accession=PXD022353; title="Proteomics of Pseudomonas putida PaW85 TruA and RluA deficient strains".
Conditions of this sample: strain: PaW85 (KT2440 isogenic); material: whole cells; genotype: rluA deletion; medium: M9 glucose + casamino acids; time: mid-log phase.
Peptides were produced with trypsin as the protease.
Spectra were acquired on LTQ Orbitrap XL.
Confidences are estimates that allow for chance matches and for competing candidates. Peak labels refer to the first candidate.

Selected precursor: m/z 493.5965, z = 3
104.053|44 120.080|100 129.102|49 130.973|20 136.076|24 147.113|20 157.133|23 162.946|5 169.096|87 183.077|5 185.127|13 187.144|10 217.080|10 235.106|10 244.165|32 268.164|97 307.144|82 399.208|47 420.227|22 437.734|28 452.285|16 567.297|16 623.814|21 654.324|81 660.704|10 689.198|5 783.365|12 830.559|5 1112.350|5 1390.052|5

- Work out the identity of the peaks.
  147.113 y1, 307.144 y2, 420.227 y3, 567.297 y4, 654.324 y5, 783.365 y6, 185.127 b2, 452.285 b5, 129.102 y1-18, 157.133 a2, 169.096 internal AP, 217.080 internal ES, 235.106 internal SF, 268.164 internal PAV, 399.208 internal PAVM, 104.053 immonium M, 120.080 immonium F

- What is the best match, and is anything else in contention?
  LAPAVMIESFLC(+57.02)K (99%)